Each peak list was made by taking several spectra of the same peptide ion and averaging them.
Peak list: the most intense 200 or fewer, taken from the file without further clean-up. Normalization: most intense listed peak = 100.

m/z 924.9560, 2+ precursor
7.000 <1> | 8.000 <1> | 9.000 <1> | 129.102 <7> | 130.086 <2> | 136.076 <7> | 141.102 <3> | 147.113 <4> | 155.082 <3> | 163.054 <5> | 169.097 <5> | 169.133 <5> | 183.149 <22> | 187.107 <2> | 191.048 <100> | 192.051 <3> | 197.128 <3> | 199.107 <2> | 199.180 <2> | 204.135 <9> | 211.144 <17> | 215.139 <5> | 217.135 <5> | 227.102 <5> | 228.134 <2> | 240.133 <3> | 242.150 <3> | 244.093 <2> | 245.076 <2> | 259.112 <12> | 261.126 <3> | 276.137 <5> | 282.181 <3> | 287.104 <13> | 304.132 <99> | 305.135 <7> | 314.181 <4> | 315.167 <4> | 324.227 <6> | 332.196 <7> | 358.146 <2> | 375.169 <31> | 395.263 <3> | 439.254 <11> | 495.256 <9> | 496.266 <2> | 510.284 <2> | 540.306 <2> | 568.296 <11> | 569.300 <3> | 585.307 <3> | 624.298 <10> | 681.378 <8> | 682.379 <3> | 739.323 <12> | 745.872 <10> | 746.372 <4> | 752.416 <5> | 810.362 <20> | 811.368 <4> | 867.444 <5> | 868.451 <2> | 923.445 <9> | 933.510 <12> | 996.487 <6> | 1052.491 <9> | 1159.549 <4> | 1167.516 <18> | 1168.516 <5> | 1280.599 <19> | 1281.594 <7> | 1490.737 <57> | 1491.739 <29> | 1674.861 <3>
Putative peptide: [Carbamyl]-MIAPILDEIADEYQGK
Confidence: firm
Chemical formula: C81H129N19O28S
Calculated monoisotopic mass: 1847.8975 Da
Explained intensity: 43%
Backbone bonds with an ion: 12 of 15
Source protein: Thioredoxin 1 (trxA, P0AA25)
Protein positions: 38-53
Order not shown by the fragments: I2-A3, P4-I5, E8-I9
Matched peaks: 147.113 = y1; 204.135 = y2; 332.196 = y3; 495.256 = y4; 624.298 = y5; 739.323 = y6; 810.362 = y7; 1052.491 = y9; 1167.516 = y10; 1280.599 = y11; 1490.737 = y13; 745.872 = y13^2+; 1674.861 = y15; 129.102 = y1-H2O; 130.086 = y1-NH3; 187.107 = y2-NH3; 314.181 = y3-H2O; 315.167 = y3-NH3; 282.181 = internal IAP; 324.227 = internal PIL; 395.263 = internal IAPI; 439.254 = internal PILD; 568.296 = internal PILDE; 681.378 = internal PILDEI; 136.076 = Y immonium; 496.266 = y4 M+1; 569.300 = internal PILDE M+1; 682.379 = internal PILDEI M+1; 746.372 = y13^2+ M+1; 811.368 = y7 M+1; 1168.516 = y10 M+1; 1281.594 = y11 M+1; 1491.739 = y13 M+1

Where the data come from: Sample origin: Escherichia coli. Fragmentation: HCD.